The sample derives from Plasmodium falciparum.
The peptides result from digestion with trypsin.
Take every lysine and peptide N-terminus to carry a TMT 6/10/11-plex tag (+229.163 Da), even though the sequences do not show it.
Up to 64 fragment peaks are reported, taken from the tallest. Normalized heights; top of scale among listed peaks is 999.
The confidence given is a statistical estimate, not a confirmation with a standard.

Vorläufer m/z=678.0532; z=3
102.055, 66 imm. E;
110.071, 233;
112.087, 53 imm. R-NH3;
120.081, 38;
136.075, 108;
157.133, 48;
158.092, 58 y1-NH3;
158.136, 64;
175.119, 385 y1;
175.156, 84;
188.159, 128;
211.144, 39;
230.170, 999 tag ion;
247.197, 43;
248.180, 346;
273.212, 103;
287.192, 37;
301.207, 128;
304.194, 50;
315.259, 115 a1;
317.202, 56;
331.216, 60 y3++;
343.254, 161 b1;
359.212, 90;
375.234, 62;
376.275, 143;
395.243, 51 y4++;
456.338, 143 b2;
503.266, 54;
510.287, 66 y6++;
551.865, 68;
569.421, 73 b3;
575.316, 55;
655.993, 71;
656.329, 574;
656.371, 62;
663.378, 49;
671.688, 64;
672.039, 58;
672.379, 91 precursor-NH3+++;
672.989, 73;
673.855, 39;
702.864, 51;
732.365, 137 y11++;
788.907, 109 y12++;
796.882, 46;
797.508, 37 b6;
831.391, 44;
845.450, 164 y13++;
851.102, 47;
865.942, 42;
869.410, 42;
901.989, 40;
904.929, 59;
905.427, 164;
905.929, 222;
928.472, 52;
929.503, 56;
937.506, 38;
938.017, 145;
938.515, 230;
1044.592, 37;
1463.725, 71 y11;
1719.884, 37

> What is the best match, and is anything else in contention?
ILIGGNSETEQKER
Estimated confidence: 99%

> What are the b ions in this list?
b1, b2, b3 and b6.

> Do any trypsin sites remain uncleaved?
1 left uncut: after K12.

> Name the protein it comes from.
60 kDa chaperonin (PF3D7_1232100, Q8I0V3), residues 455 to 468.